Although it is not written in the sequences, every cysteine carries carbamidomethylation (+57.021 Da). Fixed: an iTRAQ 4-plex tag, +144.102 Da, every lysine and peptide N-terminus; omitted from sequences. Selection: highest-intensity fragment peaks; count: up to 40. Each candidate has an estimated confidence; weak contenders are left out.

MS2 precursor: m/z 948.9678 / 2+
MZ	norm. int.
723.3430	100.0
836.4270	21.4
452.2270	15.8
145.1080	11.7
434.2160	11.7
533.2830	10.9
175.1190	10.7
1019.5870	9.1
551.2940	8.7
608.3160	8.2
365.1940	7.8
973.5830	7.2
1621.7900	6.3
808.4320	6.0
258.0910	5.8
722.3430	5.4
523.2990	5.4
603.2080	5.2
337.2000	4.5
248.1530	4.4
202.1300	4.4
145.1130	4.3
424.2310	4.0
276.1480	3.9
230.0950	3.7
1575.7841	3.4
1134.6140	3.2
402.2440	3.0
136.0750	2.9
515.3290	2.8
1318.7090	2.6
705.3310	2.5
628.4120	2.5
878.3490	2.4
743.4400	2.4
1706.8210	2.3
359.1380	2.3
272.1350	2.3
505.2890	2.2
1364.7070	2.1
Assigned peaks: whole tag = 145.1080, y1 = 175.1190, y8 = 1019.5870, y13 = 1621.7900, a1 = 248.1530, b1 = 276.1480, y9 = 1134.6140, y3 = 402.2440, Imm-Y = 136.0750, y4 = 515.3290, y5 = 628.4120, b6 = 878.3490, y6 = 743.4400, y2-NH3 = 272.1350, y11 = 1364.7070
Putative IDs:
1. MPCTEDYLS[Formyl]LILNR: strong, 90%
Calculated monoisotopic mass: 1895.9243 Da
Mass error: -1.7 ppm
Explained intensity: 21%
Bond coverage: 9 of 13
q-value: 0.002
From protein: Albumin (ALB, P02769)
Location: 469-482
Stretches of unproven order: P2-C3, T4-E5, Y7-L8, L12-N13

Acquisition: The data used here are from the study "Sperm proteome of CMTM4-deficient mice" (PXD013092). Biological source: Mus musculus. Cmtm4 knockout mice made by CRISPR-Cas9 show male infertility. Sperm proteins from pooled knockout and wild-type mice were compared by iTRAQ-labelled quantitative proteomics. Proteins were digested with trypsin. What were the spectra measured on? Q Exactive.